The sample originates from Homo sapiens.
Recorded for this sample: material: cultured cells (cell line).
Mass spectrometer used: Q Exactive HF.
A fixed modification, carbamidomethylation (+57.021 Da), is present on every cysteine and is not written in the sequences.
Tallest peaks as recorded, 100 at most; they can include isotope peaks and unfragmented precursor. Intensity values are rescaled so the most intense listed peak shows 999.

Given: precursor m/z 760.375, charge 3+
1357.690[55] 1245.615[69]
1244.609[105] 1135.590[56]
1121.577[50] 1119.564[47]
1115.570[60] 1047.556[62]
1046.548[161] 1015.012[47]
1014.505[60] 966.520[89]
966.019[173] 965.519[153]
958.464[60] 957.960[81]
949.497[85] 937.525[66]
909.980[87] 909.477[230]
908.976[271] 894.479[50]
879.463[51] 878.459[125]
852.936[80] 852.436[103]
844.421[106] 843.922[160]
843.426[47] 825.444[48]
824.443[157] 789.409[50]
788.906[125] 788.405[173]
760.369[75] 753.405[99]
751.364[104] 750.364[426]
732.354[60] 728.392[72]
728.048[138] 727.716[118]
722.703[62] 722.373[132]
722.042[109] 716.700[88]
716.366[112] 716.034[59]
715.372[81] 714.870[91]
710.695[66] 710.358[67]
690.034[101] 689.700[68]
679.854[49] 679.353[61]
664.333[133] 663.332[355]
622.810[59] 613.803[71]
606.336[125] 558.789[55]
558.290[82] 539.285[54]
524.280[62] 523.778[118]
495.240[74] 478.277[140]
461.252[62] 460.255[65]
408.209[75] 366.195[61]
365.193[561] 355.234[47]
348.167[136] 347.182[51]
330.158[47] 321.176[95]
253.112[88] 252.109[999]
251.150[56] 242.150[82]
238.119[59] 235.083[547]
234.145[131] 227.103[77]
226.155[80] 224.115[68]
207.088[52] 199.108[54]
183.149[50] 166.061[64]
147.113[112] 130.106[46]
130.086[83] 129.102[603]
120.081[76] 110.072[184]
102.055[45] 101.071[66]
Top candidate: NHLLQFALES(+79.97)PAKSPASSSSK [99%]
Formula: C96H156N27O35P | Monoisotopic mass: 2278.0995 Da | Precursor neutral mass: 2278.103 Da
Matched peaks: 101.071 is Imm-Q; 102.055 is Imm-E; 110.072 is Imm-H; 120.081 is Imm-F; 129.102 is y1-H2O; 130.086 is y1-NH3; 130.106 is y1-H2O 13C; 147.113 is y1; 224.115 is a2; 234.145 is y2; 235.083 is b2-NH3; 242.150 is LQ internal; 251.150 is HL internal; 252.109 is b2; 253.112 is b2 13C; 321.176 is y3; 347.182 is b3-H2O; 348.167 is b3-NH3; 355.234 is LLQ internal; 365.193 is b3; 366.195 is b3 13C; 408.209 is y4; 460.255 is LQFA internal; 461.252 is b4-NH3; 478.277 is b4; 495.240 is y5; 523.778 is y11++; 524.280 is y11++ 13C; 558.290 is y12-H3PO4++; 558.789 is y12-H3PO4++ 13C; 606.336 is b5; 622.810 is y13-H3PO4++; 663.332 is y7; 664.333 is y7 13C; 679.353 is y14-H3PO4++; 679.854 is y14-H3PO4++ 13C; 714.870 is y15-H3PO4++; 715.372 is y15-H3PO4++ 13C; 727.716 is p-H3PO4+++; 728.048 is p-H3PO4+++ 13C; 728.392 is p-H3PO4+++ 13C2; 732.354 is y8-H2O; 750.364 is y8; 751.364 is y8 13C; 753.405 is b6; 760.369 is p+++; 788.405 is y16-H3PO4++; 788.906 is y16-H3PO4++ 13C; 789.409 is y16-H3PO4++ 13C2; 824.443 is b7; 825.444 is b7 13C; 852.436 is y17-H3PO4++; 852.936 is y17-H3PO4++ 13C; 878.459 is y9; 879.463 is y9 13C; 908.976 is y18-H3PO4++; 909.477 is y18-H3PO4++ 13C; 909.980 is y18-H3PO4++ 13C2; 937.525 is b8; 949.497 is y10; 957.960 is y18++; 958.464 is y18++ 13C; 965.519 is y19-H3PO4++; 966.019 is y19-H3PO4++ 13C; 966.520 is y19-H3PO4++ 13C2; 1014.505 is y19++; 1015.012 is y19++ 13C; 1046.548 is y11; 1047.556 is y11 13C; 1115.570 is y12-H3PO4; 1135.590 is b10-H3PO4; 1244.609 is y13-H3PO4; 1245.615 is y13-H3PO4 13C; 1357.690 is y14-H3PO4